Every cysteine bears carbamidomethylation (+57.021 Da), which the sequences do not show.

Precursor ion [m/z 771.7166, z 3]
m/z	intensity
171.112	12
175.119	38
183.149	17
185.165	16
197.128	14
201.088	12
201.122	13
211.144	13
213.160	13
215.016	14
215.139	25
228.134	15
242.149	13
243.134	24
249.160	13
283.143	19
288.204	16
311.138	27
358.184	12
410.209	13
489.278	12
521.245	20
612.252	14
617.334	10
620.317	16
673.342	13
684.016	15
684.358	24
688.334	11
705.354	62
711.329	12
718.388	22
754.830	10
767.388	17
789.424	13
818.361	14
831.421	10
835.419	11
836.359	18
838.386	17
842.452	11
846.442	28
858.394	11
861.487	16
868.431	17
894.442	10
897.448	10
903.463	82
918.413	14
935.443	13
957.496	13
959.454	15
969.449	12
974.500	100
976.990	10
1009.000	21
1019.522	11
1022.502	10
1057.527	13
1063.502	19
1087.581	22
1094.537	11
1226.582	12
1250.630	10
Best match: ELVDSYEVQYIAGGATQNSIR
Conf.: secure, 99%
Modified residues: none | Elemental formula: C100H157N27O36 | Precursor error: -0.2 ppm | Protein: Adenosine kinase (Esi_0003_0176, D7FW16) | Position in protein: 51-71 | Organism: Ectocarpus siliculosus
Assignments:
y1: 175.12
internal LV-CO: 185.17
internal SI: 201.12
internal LV: 213.16
a2: 215.14
internal VQ: 228.13
internal IAG: 242.15
b2: 243.13
y2: 288.20
y4: 489.28
y5: 617.33
y6: 718.39
y7: 789.42
b7-H2O: 818.36
b7: 836.36
y8: 846.44
y9: 903.46
b8: 935.44
y10: 974.50
b9: 1063.50
y11: 1087.58
b10: 1226.58
y12: 1250.63

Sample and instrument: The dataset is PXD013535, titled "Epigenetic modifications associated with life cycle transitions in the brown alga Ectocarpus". Origin (species): Ectocarpus siliculosus. Sample details: strain: Ec32; material: histones from isolated nuclei; extract: acid-extracted histones, SDS-PAGE gel band, protease digest. The proteins were cleaved with trypsin. Precursors were fragmented using HCD; instrument: Q Exactive HF-X.